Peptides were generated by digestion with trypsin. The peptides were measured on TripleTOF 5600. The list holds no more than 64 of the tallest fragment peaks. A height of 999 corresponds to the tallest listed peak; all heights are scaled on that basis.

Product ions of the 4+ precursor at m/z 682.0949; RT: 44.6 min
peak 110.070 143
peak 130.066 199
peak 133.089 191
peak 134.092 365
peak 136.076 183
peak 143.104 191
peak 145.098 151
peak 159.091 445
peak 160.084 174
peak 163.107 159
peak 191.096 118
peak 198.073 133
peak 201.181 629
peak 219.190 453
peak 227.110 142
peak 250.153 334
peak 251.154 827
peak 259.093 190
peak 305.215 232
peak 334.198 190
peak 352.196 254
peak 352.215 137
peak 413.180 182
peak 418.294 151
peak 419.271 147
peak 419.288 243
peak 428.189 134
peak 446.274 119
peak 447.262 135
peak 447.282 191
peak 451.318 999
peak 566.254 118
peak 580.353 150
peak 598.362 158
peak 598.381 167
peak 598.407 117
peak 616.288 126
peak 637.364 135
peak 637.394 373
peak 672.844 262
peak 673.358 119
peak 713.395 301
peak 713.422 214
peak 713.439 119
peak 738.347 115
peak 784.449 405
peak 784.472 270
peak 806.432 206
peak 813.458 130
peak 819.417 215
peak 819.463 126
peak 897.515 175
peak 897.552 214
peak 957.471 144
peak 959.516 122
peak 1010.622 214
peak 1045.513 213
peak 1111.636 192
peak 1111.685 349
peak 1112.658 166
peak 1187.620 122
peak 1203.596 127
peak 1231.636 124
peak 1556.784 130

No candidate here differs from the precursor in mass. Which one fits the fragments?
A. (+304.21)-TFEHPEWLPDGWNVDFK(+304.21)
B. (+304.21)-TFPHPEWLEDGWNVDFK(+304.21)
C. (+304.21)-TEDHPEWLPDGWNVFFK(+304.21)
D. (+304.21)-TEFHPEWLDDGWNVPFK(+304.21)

A.

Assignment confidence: 99%
Annotated peaks:
y1 451.32
y2 598.38
y3 713.42
b4 819.42
b6 1045.51
b8^2+ 672.84
b10 1556.78
b13^2+ 957.47
int PEW 413.18
int PEWLPD 738.35
imm H 110.07
imm W 159.09